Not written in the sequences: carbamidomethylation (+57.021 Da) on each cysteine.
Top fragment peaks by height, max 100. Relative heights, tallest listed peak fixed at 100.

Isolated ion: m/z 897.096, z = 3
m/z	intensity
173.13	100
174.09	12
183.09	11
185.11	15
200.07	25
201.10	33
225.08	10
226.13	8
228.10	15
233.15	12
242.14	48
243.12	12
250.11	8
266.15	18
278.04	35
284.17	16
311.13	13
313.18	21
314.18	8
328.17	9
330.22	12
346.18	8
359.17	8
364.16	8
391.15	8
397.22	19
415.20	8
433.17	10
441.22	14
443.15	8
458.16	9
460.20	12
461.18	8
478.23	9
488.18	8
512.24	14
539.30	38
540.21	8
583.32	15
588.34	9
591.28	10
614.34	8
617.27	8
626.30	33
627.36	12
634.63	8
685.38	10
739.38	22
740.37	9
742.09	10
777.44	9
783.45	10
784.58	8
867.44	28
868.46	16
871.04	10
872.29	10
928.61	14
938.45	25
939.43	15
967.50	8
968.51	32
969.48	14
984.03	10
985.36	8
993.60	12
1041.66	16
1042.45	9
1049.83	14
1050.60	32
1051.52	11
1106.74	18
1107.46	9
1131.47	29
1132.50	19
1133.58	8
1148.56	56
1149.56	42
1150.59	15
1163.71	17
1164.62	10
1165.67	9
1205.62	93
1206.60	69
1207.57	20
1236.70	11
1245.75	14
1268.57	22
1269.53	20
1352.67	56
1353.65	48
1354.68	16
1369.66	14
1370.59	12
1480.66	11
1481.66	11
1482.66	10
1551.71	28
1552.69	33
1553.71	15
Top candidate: SIYNLNEDEELTHYGQSLADIEK(+8.01) (high)
Mods: a heavy SILAC label on K23 | Formula: C110[13C]6H177N27[15N]2O44 | Backbone bonds with an ion: 16 of 22 | Protein's organism: Homo sapiens | Neutral mass: 2688.266 Da | Order taken from the database: S1-I2, N6-E7, G15-Q16, S17-L18, E22-K23
Identified fragments:
m/z 284.17: y2
m/z 397.22: y3
m/z 512.24: y4
m/z 583.32: y5
m/z 783.45: y7
m/z 968.51: y9
m/z 1131.47: y10
m/z 1268.57: y11
m/z 1369.66: y12
m/z 685.38: y12(2+)
m/z 742.09: y13(2+)
m/z 871.04: y15(2+)
m/z 928.61: y16(2+)
m/z 1106.74: y19(2+)
m/z 1163.71: y20(2+)
m/z 201.10: b2
m/z 364.16: b3
m/z 478.23: b4
m/z 591.28: b5
m/z 266.15: y2-H2O
m/z 1352.67: y12-NH3
m/z 183.09: b2-H2O
m/z 346.18: b3-H2O
m/z 460.20: b4-H2O
m/z 173.13: a2
m/z 969.48: y9+i
m/z 1132.50: y10+i
m/z 1269.53: y11+i
m/z 1353.65: y12-NH3+i
m/z 1370.59: y12+i

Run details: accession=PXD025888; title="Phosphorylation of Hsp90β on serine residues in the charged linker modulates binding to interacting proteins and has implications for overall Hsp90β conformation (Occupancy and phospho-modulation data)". The sample under study is from Homo sapiens. Acquisition instrument: Orbitrap Fusion. MS2 resolution: low (0.5 m/z tolerance).